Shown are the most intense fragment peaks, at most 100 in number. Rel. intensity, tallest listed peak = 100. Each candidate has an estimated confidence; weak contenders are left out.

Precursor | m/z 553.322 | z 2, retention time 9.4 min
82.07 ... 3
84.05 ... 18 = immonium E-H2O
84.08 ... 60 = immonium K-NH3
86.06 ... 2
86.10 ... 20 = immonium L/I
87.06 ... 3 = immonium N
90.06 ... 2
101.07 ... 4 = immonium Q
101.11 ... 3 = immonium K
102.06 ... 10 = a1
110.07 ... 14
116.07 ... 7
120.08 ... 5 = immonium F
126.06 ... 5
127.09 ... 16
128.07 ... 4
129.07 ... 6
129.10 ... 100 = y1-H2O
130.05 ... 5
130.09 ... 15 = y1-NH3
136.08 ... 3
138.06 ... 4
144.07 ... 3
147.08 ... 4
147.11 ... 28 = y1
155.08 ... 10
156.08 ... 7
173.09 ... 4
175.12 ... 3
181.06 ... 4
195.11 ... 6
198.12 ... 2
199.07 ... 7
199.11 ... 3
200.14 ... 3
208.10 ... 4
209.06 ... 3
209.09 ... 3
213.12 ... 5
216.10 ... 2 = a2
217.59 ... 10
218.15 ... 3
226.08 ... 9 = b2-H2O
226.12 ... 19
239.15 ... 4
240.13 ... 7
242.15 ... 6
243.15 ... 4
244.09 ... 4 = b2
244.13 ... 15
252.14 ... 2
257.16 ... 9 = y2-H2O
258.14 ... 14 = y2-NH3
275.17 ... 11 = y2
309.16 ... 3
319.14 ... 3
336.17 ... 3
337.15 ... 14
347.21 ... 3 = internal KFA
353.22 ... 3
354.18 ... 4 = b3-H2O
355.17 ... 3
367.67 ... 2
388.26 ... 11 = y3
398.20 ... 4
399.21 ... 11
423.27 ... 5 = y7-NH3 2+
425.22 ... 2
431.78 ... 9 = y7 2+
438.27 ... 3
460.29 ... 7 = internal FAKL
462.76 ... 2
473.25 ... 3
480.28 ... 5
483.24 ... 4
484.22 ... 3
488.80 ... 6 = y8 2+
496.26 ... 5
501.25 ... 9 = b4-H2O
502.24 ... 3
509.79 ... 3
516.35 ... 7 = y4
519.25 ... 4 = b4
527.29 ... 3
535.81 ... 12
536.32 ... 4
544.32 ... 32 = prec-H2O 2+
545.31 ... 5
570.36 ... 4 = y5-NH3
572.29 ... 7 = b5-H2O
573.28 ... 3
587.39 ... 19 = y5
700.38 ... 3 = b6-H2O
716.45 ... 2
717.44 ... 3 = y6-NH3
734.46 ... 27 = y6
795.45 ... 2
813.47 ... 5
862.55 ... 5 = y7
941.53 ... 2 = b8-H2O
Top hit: ENKFAKLQK
Match probability: 0.99
Also possible: nothing close
Elemental formula: C50H84N14O14
Calculated monoisotopic mass: 1104.6291 Da
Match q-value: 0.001
Protein match: Troponin I (HERILL_LOCUS13438, A0A7R8V3H8)
Protein positions: 156-164
Organism: Hermetia illucens
Observed mass: 1104.629 Da

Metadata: Sample from Hermetia illucens. The study looks for antimicrobial peptides that black soldier fly larvae make when challenged with the sulfate-reducing bacterium Desulfovibrio vulgaris. Fifth-instar larvae injected with D. vulgaris were compared with untreated control larvae by peptidomics, and upregulated peptides were screened as antimicrobial candidates. Conditions of this sample: material: whole larvae; time: fifth-instar larvae, 24 h after challenge; treatment: untreated control; extract: 8 M urea lysate, ultrafiltration filtrate (peptides). Digestion protocol: none (no protease). For these measurements the instrument was Q Exactive HF-X and fragmentation was done by HCD.